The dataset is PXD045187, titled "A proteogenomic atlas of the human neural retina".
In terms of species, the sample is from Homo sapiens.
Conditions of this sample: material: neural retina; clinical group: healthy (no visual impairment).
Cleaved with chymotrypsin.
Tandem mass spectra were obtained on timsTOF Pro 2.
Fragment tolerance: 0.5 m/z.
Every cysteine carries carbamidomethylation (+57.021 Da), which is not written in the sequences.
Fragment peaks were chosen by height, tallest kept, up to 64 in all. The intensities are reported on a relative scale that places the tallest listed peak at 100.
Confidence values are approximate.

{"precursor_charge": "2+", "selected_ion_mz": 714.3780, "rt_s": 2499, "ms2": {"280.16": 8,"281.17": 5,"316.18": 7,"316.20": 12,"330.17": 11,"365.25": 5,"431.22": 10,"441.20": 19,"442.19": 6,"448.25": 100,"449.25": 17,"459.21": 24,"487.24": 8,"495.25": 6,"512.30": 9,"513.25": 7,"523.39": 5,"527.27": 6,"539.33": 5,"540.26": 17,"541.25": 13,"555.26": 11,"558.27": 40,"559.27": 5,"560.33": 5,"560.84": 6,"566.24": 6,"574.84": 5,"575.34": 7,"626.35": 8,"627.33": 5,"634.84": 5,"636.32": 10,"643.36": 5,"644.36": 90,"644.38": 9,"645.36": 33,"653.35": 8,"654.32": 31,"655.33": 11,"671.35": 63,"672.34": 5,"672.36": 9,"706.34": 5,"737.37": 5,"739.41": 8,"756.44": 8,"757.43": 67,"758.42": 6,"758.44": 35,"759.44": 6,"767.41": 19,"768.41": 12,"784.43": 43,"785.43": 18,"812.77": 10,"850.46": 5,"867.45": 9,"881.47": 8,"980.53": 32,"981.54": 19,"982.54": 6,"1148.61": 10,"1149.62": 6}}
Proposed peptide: AGNSDLILPVPAFN
Certainty: likely
Alternative assignments: AGNSEVILPVPAFN - unlikely
Measured neutral mass: 1426.741 Da
Explained peaks for the first candidate: y2 (280.16) | b4 (330.17) | y4-NH3 (431.22) | y4 (448.25) | y4 isotope (449.25) | b6-H2O (540.26) | b6 (558.27) | b6 isotope (559.27) | y6-H2O (626.35) | a7 (643.36) | y6 (644.36) | b7-H2O (653.35) | b7-NH3 (654.32) | b7-NH3 isotope (655.33) | b7 (671.35) | b7 isotope (672.34) | y7-H2O (739.41) | a8 (756.44) | y7 (757.43) | y7 isotope (758.42) | b8-NH3 (767.41) | b8-NH3 isotope (768.41) | b8 (784.43) | b8 isotope (785.43) | b9 (881.47) | b10 (980.53) | b10 isotope (981.54) | b12 (1148.61) | b12 isotope (1149.62)